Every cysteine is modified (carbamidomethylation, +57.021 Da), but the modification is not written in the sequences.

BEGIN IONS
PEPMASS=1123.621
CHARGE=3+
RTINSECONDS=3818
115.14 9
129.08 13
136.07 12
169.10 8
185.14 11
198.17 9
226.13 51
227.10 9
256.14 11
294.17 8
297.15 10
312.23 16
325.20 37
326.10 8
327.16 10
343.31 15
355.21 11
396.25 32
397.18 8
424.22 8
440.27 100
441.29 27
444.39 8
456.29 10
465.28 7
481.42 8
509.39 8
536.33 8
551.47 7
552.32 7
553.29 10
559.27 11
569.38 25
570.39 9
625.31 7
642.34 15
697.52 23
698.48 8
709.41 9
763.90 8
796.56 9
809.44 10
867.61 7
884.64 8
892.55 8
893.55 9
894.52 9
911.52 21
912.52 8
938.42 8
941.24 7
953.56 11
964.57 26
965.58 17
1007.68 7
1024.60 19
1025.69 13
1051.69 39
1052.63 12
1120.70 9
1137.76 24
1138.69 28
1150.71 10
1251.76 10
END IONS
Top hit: ALAANKQTILIPQVAYTYSATVSPAVQEPPVK, 0.99
Mods: none; Chemical formula: C154H250N38O46; Monoisotopic mass: 3367.8391 Da; Explained intensity: 51%; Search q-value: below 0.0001; From protein: Zinc finger E-box-binding homeobox 1 (Zeb1, Q64318); Protein's organism: Mus musculus; Residues whose order the peaks leave open: A1-L2, N5-I9, P12-A20, V26-E28, P30-K32
Annotated peaks:
mz,ion
440.27,y4
1051.69,y10
325.20,y3-H2O
964.57,y9
569.38,y5 or b6
1137.76,b11
697.52,y6 or b7
911.52,b9
965.58,y9 iso1
343.31,y3
129.08,y1-H2O or b3(2+)
1052.63,y10 iso1
136.07,imm. Y
185.14,b2
256.14,b3
456.29,b9(2+)
327.16,b4
1251.76,y12
1150.71,y11
893.55,b9-H2O
1120.70,b11-NH3
796.56,y7
424.22,b5-NH3
912.52,b9 iso1
1007.68,b10-NH3
867.61,y8

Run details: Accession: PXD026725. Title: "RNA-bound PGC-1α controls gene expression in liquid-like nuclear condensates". Taxonomy: Mus musculus. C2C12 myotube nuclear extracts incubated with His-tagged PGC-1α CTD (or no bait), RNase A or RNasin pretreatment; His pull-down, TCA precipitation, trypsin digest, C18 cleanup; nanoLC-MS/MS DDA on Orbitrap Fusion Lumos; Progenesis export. Digestion of the proteins employed trypsin. Fragment masses are of low resolution, good to about 0.5 m/z.